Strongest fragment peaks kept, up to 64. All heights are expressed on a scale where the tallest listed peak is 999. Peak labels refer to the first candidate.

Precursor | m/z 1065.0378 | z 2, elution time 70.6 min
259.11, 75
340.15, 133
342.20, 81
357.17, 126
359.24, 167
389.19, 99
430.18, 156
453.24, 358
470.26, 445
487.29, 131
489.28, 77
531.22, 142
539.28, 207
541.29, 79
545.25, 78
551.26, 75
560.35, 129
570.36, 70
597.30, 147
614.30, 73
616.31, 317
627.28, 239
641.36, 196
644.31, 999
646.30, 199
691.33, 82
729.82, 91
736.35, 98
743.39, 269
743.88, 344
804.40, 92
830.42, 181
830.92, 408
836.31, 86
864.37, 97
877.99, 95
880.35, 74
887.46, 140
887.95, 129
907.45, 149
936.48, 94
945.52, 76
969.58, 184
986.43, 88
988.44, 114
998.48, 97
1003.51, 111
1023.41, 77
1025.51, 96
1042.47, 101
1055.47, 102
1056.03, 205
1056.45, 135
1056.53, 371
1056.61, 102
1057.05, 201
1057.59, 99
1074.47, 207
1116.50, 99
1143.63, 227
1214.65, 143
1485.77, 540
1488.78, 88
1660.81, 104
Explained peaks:
y3	359.24
y9	969.58
y10	1056.61
y11	1143.63
y12	1214.65
y14	1485.77
y14 2+	743.39
y15 2+	830.42
y17 2+	936.48
b3	357.17
b4	470.26
b5	644.31
b8	986.43
b3-NH3	340.15
b4-NH3	453.24
b5-NH3	627.28
b9-H2O	1055.47
b9-NH3	1056.45
a5	616.31
prec-H2O 2+	1056.03
prec-NH3 2+	1056.53
EVI internal	342.20
Ranked matches:
1) QEVIC[Propionamide]PC[Propionamide]ASSPEALTVAIR - high, 99%
Mods: propionamide on C5 and propionamide on C7; Calculated monoisotopic mass: 2128.0657 Da; Bonds covered: 9 of 18; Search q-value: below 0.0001; Protein: Disco-interacting protein 2 homolog C (DIP2C, Q9Y2E4); Species: Homo sapiens; Residues whose order the peaks leave open: Q1-E2, P6-C7, P11-V16, A17-R19

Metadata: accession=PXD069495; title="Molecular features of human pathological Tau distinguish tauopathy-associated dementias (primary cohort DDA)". The sample under study is from Homo sapiens. Sample details: material: cerebral cortex; clinical group: chronic traumatic encephalopathy; extract: sarkosyl-insoluble fraction. Proteolytic enzyme: trypsin. The experiment used timsTOF Pro as its mass spectrometer.